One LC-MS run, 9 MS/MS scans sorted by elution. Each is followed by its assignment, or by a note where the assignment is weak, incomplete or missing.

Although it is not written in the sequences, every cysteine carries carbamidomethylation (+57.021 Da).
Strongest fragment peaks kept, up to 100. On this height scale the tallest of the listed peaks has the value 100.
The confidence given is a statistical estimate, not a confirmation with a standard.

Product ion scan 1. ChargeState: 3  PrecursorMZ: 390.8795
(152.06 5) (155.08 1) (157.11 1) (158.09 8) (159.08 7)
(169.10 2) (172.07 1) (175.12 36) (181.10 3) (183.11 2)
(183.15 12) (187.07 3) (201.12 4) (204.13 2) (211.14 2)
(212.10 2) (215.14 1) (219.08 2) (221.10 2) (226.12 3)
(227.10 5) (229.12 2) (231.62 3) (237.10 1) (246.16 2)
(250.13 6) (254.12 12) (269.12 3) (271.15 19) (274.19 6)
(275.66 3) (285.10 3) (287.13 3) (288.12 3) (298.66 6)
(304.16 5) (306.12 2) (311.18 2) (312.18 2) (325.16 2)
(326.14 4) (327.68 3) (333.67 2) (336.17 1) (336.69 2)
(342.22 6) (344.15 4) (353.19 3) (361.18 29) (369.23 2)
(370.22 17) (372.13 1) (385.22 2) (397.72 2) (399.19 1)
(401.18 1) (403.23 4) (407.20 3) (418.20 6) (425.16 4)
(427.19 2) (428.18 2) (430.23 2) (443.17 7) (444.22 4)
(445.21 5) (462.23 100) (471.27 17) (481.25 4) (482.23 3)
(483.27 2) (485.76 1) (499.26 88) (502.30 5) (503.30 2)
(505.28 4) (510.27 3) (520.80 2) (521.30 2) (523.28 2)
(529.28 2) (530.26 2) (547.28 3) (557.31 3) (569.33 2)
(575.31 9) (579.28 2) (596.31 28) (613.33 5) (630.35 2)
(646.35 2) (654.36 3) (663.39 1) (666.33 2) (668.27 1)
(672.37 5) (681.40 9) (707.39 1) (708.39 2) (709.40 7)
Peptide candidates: {"NRVEPITGER": "99%"}
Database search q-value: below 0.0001
Taxon: Ruegeria pomeroyi
Precursor neutral mass: 1169.617 Da
Interpreted peaks: y4 462.23, b4 499.26, y1 175.12, y3 361.18, b5 596.31, b2 271.15, a4 471.27, b3 370.22, b2-NH3 254.12, PI-CO internal 183.15, y5 575.31, a6 681.40, y1-NH3 158.09, b6 709.40, TG internal 159.08, b5^2 298.66, a3 342.22, b4^2 250.13, y4-NH3 445.21, y6 672.37, EP internal 227.10, y2 304.16, VE-CO internal 201.12, y3-NH3 344.15, b4-H2O 481.25, y4-H2O 444.22, b4-NH3 482.23, GE internal 187.07, y2-NH3 287.13, b3-NH3 353.19, y3^2 181.10, TGE internal 288.12, y4^2 231.62, y6-H2O^2 327.68, y6-H2O 654.36, RVE internal 385.22, VE internal 229.12, b5-NH3 579.28, PI internal 211.14, y6^2 336.69, y1-H2O 157.11, IT internal 215.14

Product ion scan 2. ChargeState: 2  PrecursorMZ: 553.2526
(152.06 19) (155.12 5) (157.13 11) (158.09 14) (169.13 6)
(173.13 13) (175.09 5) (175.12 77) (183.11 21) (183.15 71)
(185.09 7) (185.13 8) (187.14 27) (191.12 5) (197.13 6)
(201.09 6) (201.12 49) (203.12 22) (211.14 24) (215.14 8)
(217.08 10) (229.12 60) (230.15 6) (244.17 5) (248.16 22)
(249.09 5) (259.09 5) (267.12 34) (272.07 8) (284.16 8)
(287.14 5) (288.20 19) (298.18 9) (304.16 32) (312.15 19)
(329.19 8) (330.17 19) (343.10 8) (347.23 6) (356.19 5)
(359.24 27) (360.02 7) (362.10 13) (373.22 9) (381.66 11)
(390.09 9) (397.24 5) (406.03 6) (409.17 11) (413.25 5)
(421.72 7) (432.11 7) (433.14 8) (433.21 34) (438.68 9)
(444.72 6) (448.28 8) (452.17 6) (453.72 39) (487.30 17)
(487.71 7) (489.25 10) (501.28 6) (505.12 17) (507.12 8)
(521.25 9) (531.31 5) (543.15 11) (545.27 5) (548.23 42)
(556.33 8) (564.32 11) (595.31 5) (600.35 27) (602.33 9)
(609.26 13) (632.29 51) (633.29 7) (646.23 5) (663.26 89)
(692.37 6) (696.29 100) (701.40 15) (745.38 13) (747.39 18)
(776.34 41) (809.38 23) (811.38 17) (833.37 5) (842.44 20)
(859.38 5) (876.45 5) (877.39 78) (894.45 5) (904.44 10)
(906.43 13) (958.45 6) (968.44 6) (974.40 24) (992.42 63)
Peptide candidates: {"IDTLDDEER": "99%"}
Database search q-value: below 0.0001
Taxon: Ruegeria pomeroyi
Precursor neutral mass: 1104.491 Da
Interpreted peaks: y5 663.26, y7 877.39, y1 175.12, y8 992.42, b2 229.12, a2 201.12, y4 548.23, y6 776.34, y3 433.21, y2 304.16, y8-H2O 974.40, b3-H2O 312.15, b3 330.17, y1-NH3 158.09, y8-H2O^2 487.71, y5-NH3 646.23, y2-NH3 287.14, y7-H2O 859.38
Probably mixed in: M[+15.9949]FDTM[+15.9949]TVTK (2+), giving y2 248.16, y3 347.23, y4 448.28, y5 595.31, y7 811.38, y8 958.45

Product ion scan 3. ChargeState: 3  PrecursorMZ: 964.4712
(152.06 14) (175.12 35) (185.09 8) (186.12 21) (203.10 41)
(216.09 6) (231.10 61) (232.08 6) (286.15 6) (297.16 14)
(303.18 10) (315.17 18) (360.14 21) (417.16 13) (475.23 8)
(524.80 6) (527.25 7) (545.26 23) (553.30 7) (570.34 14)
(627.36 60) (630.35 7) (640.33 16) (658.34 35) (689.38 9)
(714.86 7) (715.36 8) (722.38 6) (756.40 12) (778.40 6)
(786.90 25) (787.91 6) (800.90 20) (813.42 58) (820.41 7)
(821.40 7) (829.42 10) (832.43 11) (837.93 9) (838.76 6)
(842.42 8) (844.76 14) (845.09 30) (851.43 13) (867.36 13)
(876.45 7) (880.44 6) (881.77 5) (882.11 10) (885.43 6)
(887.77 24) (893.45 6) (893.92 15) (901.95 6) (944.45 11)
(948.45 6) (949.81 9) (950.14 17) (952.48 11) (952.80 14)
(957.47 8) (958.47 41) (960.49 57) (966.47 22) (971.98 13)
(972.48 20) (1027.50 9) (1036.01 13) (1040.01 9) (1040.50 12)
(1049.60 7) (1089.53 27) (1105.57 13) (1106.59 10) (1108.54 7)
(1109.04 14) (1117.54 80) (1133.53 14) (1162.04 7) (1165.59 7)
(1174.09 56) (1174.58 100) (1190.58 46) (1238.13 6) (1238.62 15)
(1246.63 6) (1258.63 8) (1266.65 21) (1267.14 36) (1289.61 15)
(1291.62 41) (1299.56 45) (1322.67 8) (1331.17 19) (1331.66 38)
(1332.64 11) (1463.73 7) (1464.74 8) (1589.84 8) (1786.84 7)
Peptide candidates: {"TEEGKIYQRPFGGHTTEFGEGPAVQR": "99%"}
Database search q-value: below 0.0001
Taxon: Ruegeria pomeroyi
Precursor neutral mass: 2890.392 Da
Interpreted peaks: y21^2 M+1 1174.58, y20^2 1117.54, b2 231.10, y6 627.36, y8 813.42, y9 960.49, y21^2 1174.09, y11 1190.58, p-H2O^3 958.47, a2 203.10, y12 1291.62, b11-H2O 1331.66, y23^2 M+1 1267.14, y1 175.12, b6 658.34, y23^3 M+1 845.09, y10 1089.53, y24^3 887.77, b5 545.26, b17^2 966.47, GK internal 186.12, b3 360.14, y23^2 1266.65, y18^2 M+1 972.48, b14^2 800.90, y24^2 1331.17, EGK internal 315.17, b6-H2O 640.33, y17^2 893.92, y20-NH3^2 1109.04, y5 570.34, EGK-H2O internal 297.16, y23^3 844.76, b9 1105.57, b15^2 851.43, y18^2 971.98, y19^2 1036.01, b4 417.16, y7 756.40, y2 303.18, y19-NH3^2 1027.50, b18^2 1040.01, b8^2 475.23, y24-NH3^2 1322.67, b15-H2O^2 842.42, b13 M+1 1464.74, b17-H2O^2 957.47, b7 821.40, a6 630.35, y20-H2O^2 1108.54, b5-H2O 527.25, b13 1463.73, y17 1786.84, y2-NH3 286.15, y22^2 1238.13, b16^2 901.95

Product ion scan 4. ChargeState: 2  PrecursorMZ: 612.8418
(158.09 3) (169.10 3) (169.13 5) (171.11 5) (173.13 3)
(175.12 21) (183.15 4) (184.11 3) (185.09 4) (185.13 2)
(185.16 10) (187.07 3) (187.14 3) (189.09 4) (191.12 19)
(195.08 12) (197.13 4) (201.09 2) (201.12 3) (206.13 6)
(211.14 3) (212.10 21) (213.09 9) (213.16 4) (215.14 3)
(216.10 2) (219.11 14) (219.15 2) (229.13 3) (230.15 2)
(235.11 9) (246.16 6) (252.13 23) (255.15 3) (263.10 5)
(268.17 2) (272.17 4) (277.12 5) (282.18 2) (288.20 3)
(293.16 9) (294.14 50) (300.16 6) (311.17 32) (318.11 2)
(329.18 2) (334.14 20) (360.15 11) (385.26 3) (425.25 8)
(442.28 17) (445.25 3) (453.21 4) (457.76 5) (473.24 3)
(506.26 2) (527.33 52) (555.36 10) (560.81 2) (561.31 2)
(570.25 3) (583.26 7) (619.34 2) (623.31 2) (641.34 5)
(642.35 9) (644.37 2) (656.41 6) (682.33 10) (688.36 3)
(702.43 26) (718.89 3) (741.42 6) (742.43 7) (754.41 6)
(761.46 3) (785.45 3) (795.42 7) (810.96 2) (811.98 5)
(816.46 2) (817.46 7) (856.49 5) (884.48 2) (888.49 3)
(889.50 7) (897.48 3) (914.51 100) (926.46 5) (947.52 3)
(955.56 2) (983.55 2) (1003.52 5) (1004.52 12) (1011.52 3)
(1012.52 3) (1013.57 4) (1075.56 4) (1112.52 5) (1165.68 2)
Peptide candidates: {"NPVPDFIPVAR": "99%"}
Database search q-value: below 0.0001
Taxon: Ruegeria pomeroyi
Precursor neutral mass: 1223.669 Da
Interpreted peaks: y8 914.51, b3-NH3 294.14, b3 311.17, y6 702.43, b2 212.10, y1 175.12, y4 442.28, b2-NH3 195.08, PDF internal 360.15, y5 555.36, b3-H2O 293.16, DF-CO internal 235.11, PD internal 213.09, y4-NH3 425.25, y7 817.46, y2 246.16, y8^2 457.76, PV-CO internal 169.13, DF internal 263.10, VA internal 171.11, PV internal 197.13, PD-CO internal 185.09, IP-CO internal 183.15, y8-NH3 897.48, PDFI internal 473.24, y1-NH3 158.09, a2 184.11, y2-NH3 229.13, IP internal 211.14, PVA internal 268.17
Probably mixed in: DTTTVRPIVAETGLLPR (3+), giving y2 272.17, y3 385.26, y6 656.41, y7 785.45, y8 856.49, b8 884.48, b9 983.55

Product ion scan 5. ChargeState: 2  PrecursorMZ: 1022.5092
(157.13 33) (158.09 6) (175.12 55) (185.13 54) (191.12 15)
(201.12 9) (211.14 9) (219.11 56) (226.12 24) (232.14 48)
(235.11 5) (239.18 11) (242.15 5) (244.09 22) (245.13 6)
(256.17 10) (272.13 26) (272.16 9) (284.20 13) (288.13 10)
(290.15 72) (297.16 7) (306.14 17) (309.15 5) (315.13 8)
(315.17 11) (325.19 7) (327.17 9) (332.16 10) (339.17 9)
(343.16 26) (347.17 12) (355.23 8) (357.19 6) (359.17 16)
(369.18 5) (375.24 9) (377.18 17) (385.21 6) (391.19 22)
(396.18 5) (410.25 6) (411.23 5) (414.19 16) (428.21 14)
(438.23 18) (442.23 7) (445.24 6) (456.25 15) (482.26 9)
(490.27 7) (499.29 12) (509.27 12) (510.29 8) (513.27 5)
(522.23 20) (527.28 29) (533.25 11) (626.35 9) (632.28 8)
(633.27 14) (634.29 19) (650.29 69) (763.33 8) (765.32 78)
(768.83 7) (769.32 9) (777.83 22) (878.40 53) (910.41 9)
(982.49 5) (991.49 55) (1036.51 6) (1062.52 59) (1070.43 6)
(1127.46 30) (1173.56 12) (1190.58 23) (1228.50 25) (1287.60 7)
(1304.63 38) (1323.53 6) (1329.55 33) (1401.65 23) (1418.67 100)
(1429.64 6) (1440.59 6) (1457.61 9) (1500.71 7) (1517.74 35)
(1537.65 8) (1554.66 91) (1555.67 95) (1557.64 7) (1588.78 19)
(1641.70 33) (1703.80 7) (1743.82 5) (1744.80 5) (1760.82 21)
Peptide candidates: {"ALVGDAVNNQALIDQMTDR": "99%"}
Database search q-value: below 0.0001
Taxon: Ruegeria pomeroyi
Precursor neutral mass: 2043.004 Da
Interpreted peaks: y12 1418.67, y6 765.32, y2 290.15, y5 650.29, y9 1062.52, y8 991.49, y1 175.12, b2 185.13, y7 878.40, y11 1304.63, y13 1517.74, a2 157.13, b6 527.28, VGDA internal 343.16, VGD internal 272.13, y10 1190.58, y12-NH3 1401.65, y3 391.19, DQ internal 244.09, y16 1760.82, y4 522.23, y14 1588.78, b5-H2O 438.23, b5 456.25, y5-NH3 633.27, b3 284.20, y10-NH3 1173.56, b6-H2O 509.27, a6 499.29, b7 626.35, y5-H2O 632.28, y11-NH3 1287.60, y15 1703.80, y13-NH3 1500.71, LVGD internal 385.21, b11-NH3 1036.51, y1-NH3 158.09, b10 982.49
Probably mixed in: FAALSPQTTGCFETWDGR (2+), giving b2 219.11, y2 232.14, y3 347.17, b5 490.27, y4 533.25, y5 634.29, y6 763.33, y7 910.41, y9 1127.46, y10 1228.50, y11 1329.55, y12 1457.61, y13 1554.66, y14 1641.70

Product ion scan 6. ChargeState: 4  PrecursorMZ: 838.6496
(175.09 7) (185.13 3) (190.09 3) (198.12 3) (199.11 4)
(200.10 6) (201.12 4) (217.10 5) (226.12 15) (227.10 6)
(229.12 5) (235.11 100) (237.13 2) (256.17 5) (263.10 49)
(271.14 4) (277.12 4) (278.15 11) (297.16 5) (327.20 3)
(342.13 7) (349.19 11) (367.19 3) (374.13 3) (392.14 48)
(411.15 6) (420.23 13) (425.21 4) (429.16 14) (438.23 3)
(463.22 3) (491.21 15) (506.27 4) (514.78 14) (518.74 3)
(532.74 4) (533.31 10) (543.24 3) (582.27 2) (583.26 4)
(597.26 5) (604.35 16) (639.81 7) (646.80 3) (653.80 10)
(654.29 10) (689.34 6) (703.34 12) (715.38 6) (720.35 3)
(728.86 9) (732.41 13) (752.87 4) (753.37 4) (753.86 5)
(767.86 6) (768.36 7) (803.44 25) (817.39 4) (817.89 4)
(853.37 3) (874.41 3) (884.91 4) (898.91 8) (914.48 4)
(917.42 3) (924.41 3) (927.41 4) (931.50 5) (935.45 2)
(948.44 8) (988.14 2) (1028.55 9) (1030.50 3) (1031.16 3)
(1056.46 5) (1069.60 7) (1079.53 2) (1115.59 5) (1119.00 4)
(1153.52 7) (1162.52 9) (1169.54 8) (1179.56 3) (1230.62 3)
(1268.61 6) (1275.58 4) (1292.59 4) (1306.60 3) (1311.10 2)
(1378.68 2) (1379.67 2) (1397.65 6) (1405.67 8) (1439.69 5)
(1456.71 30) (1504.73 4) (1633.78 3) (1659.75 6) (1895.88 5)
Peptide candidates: {"DFEVIEGGPDRDITDHVPEDSPQAQALAAMK": "99%"}
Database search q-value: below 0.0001
Taxon: Ruegeria pomeroyi
Precursor neutral mass: 3350.569 Da
Interpreted peaks: a2 235.11, b2 263.10, b3 392.14, y14 1456.71, y8 803.44, y6 604.35, b4 491.21, PQ internal 226.12, y10^2 514.78, PEDS internal 429.16, y4 420.23, y7 732.41, y3 349.19, y2 278.15, y5 533.31, y10 1028.55, b21^2 1162.52, y14^2 728.86, b16^2 898.91, b17^2 948.44, PED internal 342.13, b21-H2O^2 1153.52, PE internal 227.10, QA internal 200.10, b15 1659.75, y7-NH3 715.38, y9 931.50, y14-NH3 1439.69, ALA internal 256.17, b17 1895.88, EV internal 229.12, PQA internal 297.16, y11 1115.59, b20^2 1119.00, EV-CO internal 201.12, AQA internal 271.14, y9-NH3 914.48, y10-NH3^2 506.27, FE internal 277.12, PE-CO internal 199.11, PQAQ internal 425.21, y29^3 1030.50, ALAA internal 327.20, y12 1230.62, PQ-CO internal 198.12, y14-NH3^2 720.35, AL internal 185.13, b3-H2O 374.13, a4 463.22, y30^3 1079.53, HV internal 237.13

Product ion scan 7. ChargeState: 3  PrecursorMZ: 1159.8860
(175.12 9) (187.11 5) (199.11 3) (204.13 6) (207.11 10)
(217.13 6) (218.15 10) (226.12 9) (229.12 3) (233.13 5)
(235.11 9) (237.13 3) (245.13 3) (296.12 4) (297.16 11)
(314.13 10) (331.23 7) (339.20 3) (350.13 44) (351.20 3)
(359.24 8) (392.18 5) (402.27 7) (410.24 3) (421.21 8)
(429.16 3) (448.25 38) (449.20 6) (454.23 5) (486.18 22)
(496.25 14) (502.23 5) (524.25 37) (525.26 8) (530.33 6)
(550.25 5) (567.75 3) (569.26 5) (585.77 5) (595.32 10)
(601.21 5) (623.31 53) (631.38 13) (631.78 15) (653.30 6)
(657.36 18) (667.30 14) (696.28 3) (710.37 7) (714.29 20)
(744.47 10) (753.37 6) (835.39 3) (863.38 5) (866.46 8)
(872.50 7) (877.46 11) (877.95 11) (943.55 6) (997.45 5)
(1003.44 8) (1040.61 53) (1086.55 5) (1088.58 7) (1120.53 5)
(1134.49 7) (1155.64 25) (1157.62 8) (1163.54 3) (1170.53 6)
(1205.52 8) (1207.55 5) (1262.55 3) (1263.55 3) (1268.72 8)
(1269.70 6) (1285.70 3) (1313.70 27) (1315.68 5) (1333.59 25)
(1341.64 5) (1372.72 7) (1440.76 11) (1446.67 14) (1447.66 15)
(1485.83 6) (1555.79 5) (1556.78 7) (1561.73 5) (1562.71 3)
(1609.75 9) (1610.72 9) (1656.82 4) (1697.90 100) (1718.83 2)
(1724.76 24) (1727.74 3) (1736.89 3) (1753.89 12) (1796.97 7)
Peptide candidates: {"YPFLETHDMAGALYDPTDGDIDPAQLTQALAK": "99%"}
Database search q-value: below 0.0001
Taxon: Ruegeria pomeroyi
Precursor neutral mass: 3476.636 Da
Interpreted peaks: y10 1040.61, b12 1333.59, y11 1155.64, b15 1724.76, PTDGD internal 486.18, b11^2 631.78, b12^2 667.30, b13 1446.67, y6 631.38, y17 1753.89, y17^2 877.46, PAQ internal 297.16, y14 1440.76, DPT internal 314.13, y7 744.47, y2 218.15, b14 1609.75, b10 1205.52, y12 1268.72, b8 1003.44, y3 331.23, y4 402.27, y15 M+1 1556.78, b9 1134.49, y5 530.33, y9 943.55, y15 1555.79, b8^2 502.23, a2 233.13, LYD internal 392.18, y16 1656.82, DPT-H2O internal 296.12, b11 M+1 1263.55, b11 1262.55, PAQL internal 410.24, DPTD internal 429.16, b9^2 567.75

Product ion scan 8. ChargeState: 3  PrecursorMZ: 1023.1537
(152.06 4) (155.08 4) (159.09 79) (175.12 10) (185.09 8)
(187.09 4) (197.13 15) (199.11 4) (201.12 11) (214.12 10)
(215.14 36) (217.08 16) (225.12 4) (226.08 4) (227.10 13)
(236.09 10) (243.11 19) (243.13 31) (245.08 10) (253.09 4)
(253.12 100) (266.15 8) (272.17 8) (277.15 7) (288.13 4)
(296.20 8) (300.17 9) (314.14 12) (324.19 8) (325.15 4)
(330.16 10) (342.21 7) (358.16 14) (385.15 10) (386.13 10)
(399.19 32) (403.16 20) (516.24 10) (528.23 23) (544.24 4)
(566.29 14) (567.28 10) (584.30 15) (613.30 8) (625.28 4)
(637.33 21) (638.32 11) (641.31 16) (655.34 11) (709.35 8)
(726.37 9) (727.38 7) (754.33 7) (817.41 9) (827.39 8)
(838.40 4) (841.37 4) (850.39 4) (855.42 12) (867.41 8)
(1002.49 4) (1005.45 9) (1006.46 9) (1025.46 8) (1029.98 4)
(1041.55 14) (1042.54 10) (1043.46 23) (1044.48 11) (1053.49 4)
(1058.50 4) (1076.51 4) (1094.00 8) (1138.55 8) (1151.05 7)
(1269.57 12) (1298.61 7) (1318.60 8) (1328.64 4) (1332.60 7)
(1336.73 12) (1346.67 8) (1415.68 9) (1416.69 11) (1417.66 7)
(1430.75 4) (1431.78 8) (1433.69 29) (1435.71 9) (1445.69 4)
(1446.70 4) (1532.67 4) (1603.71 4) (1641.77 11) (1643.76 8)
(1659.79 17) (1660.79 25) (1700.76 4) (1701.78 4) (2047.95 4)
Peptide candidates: {"EIVNQAAEFSKESPEPSVDELWTDIYA": "90%"}
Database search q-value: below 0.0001
Taxon: Ruegeria pomeroyi
Precursor neutral mass: 3066.439 Da
Interpreted peaks: y2 253.12, imm W 159.09, a2 215.14, PSVD internal 399.19, b2 243.13, b13 1433.69, b15 M+1 1660.79, PSVDE internal 528.23, b6-H2O 637.33, WTD internal 403.16, NQ internal 243.11, b15 1659.79, ES internal 217.08, PSVDEL internal 641.31, b5 584.30, DEL internal 358.16, b5-H2O 566.29, PE internal 227.10, b8 855.42, b6-NH3 638.32, b13-H2O M+1 1416.69, b6 655.34, b15-H2O 1641.77, DE internal 245.08, TDI internal 330.16, WTD-H2O internal 385.15, b5-NH3 567.28, VN internal 214.12, LWTD internal 516.24, LW internal 300.17, b13-H2O 1415.68, b12 1346.67, SP internal 185.09, b7-NH3 709.35, b20^2 1094.00, b3-H2O 324.19, IY internal 277.15, b3 342.21, PE-CO internal 199.11, b12-H2O 1328.64, DELW internal 544.24, b8-NH3 838.40, b9 1002.49, y18-H2O 2047.95, PEPSVD internal 625.28, b2-H2O 225.12, WT internal 288.13

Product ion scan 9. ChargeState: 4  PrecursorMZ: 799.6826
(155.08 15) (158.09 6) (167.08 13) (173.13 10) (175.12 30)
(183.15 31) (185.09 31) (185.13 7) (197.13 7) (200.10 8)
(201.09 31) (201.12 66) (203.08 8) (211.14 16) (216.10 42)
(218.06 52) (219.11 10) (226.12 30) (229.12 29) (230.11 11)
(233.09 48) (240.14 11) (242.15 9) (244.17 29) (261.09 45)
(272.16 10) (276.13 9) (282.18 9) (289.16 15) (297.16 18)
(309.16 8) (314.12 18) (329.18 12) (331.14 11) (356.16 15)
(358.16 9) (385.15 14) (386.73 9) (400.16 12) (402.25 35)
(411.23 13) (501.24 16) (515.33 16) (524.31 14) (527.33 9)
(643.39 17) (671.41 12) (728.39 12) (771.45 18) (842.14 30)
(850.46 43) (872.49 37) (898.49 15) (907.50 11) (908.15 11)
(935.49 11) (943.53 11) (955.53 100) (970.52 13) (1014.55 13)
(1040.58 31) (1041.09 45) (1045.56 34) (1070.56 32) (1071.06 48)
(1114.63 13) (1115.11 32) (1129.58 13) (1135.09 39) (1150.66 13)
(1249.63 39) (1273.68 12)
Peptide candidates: {"GCISIAAPGAAFGLPLAEIIDIGAEKDRLEK": "60%"}
Precursor neutral mass: 3194.701 Da
Interpreted peaks: y17^2 955.53, b2 218.06, y15^2 850.46, y9 1045.56, y19^2 1040.58, APG internal 226.12, AAPG internal 297.16, y6-NH3 771.45, PGAAFG internal 501.24, y16-NH3^2 898.49, PLAEI internal 524.31, y8-H2O 970.52, y11 1273.68, b4-H2O 400.16, b3 331.14, AAP internal 240.14, SIA internal 272.16, y4-H2O 527.33, PLA internal 282.18, AFG internal 276.13, IGA internal 242.15, GAA internal 200.10

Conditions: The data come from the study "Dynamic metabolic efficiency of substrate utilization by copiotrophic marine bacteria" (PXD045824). The study covers Alteromonas macleodii and Ruegeria pomeroyi DSS-3. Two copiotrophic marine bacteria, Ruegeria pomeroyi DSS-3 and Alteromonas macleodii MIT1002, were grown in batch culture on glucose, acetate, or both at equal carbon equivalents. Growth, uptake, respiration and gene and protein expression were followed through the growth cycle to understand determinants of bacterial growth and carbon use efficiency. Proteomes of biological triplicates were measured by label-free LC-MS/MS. Sample details: strain: DSS-3; material: cells; medium: glucose + acetate. The digesting enzyme was trypsin. The experiment used Orbitrap Fusion as its mass spectrometer.